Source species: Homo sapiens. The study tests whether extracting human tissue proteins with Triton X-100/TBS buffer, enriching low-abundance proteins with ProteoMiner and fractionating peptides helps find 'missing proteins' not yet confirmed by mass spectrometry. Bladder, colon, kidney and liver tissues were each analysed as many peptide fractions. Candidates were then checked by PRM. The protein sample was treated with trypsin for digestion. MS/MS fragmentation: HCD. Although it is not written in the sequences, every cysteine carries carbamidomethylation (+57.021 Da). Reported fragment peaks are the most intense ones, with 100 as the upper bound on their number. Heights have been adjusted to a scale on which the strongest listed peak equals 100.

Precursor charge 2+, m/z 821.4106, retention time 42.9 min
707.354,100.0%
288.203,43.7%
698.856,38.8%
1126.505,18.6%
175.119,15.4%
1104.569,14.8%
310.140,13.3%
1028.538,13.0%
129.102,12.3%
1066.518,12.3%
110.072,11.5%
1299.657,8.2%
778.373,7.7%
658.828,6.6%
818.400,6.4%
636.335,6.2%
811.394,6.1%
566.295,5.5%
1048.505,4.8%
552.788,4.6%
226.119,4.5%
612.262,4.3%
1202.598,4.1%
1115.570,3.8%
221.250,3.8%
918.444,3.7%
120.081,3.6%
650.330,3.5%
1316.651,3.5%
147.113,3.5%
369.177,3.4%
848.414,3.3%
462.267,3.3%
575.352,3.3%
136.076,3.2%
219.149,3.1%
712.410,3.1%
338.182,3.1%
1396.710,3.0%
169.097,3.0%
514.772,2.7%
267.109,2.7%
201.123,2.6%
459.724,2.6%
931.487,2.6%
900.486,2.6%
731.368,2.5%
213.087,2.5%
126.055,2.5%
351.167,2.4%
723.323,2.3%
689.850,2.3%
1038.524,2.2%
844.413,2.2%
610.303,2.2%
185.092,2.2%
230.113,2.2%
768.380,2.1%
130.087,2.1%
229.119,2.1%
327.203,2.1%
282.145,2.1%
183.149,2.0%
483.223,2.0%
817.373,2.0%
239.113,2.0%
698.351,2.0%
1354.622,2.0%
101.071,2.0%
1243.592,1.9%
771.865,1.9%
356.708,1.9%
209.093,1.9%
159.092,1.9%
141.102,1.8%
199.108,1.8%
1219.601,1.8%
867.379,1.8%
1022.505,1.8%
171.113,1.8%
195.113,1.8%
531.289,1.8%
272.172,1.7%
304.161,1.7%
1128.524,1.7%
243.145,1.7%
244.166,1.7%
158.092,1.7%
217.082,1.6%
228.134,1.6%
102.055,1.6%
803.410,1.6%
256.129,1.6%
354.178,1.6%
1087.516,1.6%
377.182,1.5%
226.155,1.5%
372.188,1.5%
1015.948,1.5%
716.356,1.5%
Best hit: IDPPDPTKPDYDIR, probability 99%
PTMs: none
Calculated monoisotopic mass: 1640.8046 Da
Error: +1.2 ppm
Protein: Dual specificity mitogen-activated protein kinase kinase 7 (MAP2K7, O14733)
Observed mass: 1640.807 Da
Order not shown by the fragments: I1-D2, P6-K8, P9-D10, Y11-D12
Annotation:
mz,ion
707.354,y12^2+
288.203,y2
175.119,y1
1104.569,y9
310.140,int. DPP
778.373,y6
658.828,y11^2+
636.335,int. PPDPTK
566.295,y4
552.788,y9^2+
1316.651,y11
136.076,imm Y
201.123,a2
213.087,int. DP
610.303,y10^2+
185.092,int. DP-CO
229.119,b2
327.203,int. PTK
698.351,y12-H2O^2+
1354.622,b12
199.108,int. PT
1219.601,y10
171.113,int. PT-CO
195.113,int. PP
158.092,y1-NH3
226.155,int. KP